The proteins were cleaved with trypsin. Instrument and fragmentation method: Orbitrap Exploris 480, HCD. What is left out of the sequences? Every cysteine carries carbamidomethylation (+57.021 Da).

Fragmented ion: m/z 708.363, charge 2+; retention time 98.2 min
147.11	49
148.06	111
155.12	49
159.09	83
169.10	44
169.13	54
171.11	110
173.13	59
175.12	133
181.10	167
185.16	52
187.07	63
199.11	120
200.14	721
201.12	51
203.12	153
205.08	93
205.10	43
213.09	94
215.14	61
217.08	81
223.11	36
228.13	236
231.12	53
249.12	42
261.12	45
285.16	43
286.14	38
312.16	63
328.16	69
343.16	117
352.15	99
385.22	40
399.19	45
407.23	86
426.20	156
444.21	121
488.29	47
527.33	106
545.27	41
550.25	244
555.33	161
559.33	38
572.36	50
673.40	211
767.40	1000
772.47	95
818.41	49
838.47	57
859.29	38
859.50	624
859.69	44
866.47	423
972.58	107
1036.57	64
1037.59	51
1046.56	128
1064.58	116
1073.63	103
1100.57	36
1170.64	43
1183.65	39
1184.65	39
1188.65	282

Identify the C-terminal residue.
Residue: glutamate (E).

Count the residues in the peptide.
13 residues long.

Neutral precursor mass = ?
Mass (neutral) 1414.711 Da, computed as (m/z − 1.00728) × 2.

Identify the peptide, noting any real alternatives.
RVEGLPDVPTFGE
Confidence: very strong, 99%
Could also be: -

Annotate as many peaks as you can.
148.06 y1; 187.07 y2-H2O; 205.08 y2; 286.14 VEG internal; 312.16 PDV internal; 352.15 y3; 385.22 b3; 527.33 a5; 550.25 y5; 555.33 b5; 767.40 b7; 866.47 b8; 1046.56 b10-H2O; 1064.58 b10

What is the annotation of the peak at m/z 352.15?
The peak at m/z 352.15 is y3: the last 3 residues (FGE), charge 1+.

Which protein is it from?
Extra-cytoplasmic Solute Receptor protein (bug, Q1LR19), residues 230 to 242.

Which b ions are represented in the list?
b3, b5, b7, b8 and b10.